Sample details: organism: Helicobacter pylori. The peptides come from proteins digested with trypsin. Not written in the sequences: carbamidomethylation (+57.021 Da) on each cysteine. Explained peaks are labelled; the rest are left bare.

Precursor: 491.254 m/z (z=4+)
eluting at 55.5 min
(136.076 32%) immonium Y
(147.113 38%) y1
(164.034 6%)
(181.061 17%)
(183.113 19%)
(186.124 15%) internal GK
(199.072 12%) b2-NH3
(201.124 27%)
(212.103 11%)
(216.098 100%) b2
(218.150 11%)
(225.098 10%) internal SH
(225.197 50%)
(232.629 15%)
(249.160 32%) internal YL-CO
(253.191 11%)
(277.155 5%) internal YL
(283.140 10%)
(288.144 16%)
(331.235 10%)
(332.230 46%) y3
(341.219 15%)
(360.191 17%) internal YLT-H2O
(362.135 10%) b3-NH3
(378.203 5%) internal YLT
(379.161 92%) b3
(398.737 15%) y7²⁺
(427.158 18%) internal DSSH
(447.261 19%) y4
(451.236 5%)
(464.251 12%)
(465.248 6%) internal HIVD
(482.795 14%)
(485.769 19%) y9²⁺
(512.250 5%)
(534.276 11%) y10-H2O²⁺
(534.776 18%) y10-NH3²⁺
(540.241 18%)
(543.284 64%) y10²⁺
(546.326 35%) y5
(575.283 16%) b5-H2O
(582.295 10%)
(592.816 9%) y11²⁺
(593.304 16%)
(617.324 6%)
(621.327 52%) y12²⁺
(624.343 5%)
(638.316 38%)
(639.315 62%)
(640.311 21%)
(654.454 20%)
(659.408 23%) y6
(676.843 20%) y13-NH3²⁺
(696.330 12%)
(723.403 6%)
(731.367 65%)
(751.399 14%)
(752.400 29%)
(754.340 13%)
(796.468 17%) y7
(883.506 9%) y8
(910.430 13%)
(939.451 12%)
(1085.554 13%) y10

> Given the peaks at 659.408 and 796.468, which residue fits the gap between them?
A gap of 137.060 fits histidine (H), residue mass 137.059.

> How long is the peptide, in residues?
Number of residues: 18.

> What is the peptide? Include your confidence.
#1 SQYLTQGVDSSHIVDGKK (0.99)